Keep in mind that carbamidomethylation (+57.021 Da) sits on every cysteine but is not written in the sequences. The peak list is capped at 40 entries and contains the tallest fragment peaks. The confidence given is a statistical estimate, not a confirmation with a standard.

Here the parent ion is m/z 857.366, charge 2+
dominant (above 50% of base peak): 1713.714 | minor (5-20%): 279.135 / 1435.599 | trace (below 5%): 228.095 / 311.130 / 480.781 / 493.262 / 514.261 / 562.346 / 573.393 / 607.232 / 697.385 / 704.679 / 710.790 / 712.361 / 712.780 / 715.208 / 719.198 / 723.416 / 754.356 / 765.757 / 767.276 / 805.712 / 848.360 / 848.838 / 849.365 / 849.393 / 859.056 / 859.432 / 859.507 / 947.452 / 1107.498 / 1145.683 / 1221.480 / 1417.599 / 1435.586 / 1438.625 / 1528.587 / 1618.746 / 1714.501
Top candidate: EQADYCVSHMK(+86.04)PY
Probability correct: 0.40
Precursor neutral mass: 1712.717 Da
Ion assignments:
| m/z | ion |
|---|---|
| 279.135 | y2 |
| 311.130 | b3-H2O |
| 493.262 | y3 |
| 607.232 | b5 |
| 767.276 | b6 |
| 848.360 | parent-H2O 2+ |
| 848.838 | parent-NH3 2+ |
| 947.452 | y7 |
| 1107.498 | y8 |
| 1221.480 | b10 |
| 1417.599 | b11-H2O |
| 1435.599 | b11 |
| 1438.625 | y11-H2O |

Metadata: Sampled organism(s): Mus musculus. Recorded for this sample: material: kidney. Proteins were digested with trypsin. Acquisition was done on timsTOF Pro. Where isotope peaks gave a fragment's charge, it was converted to its singly charged m/z.